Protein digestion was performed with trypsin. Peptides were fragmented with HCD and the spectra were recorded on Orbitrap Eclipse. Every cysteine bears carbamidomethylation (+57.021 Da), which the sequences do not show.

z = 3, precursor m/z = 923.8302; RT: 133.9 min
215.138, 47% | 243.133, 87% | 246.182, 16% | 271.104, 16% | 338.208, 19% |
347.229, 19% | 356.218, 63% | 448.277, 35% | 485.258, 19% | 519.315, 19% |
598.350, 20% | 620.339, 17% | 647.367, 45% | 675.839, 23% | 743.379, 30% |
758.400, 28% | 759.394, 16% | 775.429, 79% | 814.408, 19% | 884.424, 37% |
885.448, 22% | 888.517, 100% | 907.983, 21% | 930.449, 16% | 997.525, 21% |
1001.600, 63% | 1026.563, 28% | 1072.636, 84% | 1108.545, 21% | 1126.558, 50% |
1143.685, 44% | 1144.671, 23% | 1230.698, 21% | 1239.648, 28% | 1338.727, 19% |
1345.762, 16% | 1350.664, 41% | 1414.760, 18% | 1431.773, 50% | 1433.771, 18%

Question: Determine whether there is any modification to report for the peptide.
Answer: The answer is no.

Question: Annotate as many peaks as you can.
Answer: 215.138 a2 | 243.133 b2 | 246.182 y2 | 338.208 b3-18 | 347.229 y3 | 356.218 b3 | 448.277 y4 | 519.315 y5 | 598.350 b5 | 647.367 y6 | 758.400 y7-17 | 775.429 y7 | 884.424 b8 | 888.517 y8 | 997.525 b9 | 1001.600 y9 | 1072.636 y10 | 1108.545 b10-18 | 1126.558 b10 | 1143.685 y11 | 1230.698 y12 | 1239.648 b11 | 1338.727 b12 | 1414.760 y14-17 | 1431.773 y14

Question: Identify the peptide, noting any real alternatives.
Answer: ELILEGNDIELVSNSAALIQQATTVK
Confidence: 99%
Other contenders: none found

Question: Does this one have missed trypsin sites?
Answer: The peptide contains none.